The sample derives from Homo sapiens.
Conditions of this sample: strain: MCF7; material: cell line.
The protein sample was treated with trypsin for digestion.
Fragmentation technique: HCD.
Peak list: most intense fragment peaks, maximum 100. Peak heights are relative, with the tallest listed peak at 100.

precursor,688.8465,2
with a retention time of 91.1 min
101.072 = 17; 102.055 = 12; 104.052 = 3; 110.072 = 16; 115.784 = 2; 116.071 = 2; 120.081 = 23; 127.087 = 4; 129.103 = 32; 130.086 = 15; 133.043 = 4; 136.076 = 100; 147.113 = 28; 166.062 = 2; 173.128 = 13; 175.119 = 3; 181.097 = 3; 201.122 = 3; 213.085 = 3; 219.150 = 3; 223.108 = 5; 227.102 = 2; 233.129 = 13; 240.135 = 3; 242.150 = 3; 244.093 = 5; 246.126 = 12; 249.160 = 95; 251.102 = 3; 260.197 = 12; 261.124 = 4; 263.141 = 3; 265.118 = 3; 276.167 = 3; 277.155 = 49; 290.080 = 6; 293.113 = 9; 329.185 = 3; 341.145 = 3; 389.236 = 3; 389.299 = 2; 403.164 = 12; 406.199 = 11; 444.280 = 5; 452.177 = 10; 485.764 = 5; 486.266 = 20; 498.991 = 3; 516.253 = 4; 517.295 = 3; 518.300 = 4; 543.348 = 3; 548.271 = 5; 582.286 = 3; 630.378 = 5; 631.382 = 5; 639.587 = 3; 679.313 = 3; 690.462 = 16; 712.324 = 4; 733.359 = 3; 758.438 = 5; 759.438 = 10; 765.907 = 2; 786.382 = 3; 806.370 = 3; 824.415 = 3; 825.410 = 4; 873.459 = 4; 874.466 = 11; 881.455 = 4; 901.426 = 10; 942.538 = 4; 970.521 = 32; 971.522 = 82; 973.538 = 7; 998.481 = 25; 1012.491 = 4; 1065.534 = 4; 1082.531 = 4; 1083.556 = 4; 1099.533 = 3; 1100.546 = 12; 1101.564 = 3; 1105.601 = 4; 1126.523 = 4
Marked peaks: y1+ +K 147.11, y2+ +L 260.20, y3+ +E 389.24, y4+ +Q 517.30, y5+ +L 630.38, y6+ +Q(+0.98) 759.44, y7+ +D 874.47, y8+ +P 971.52, y9+ +E 1100.55, b2+ +LY 277.16, b3+ +E 406.20, y1-H2O+ 129.10, y1-NH3+ 130.09, y9-H2O+ 1082.53, a2+ 249.16, int(PD) 213.09, int(EP) 227.10, int(LQ) 242.15, int(YE-CO) 265.12, int(YE) 293.11, imm. Q 101.07, imm. E 102.06, imm. Y 136.08
Sequence: LYEPDQ(+0.98)LQELK, high, 90%
Modified residues: deamidation on Q6
Chemical formula: C62H97N13O22
Calculated mass: 1375.6871 Da
Cleavages seen: 9 of 10
Protein: Constitutive coactivator of PPAR-gamma-like protein 1 (FAM120A, Q9NZB2)
Taxon: Homo sapiens
Observed mass: 1375.678 Da
Order not shown by the fragments: L1-Y2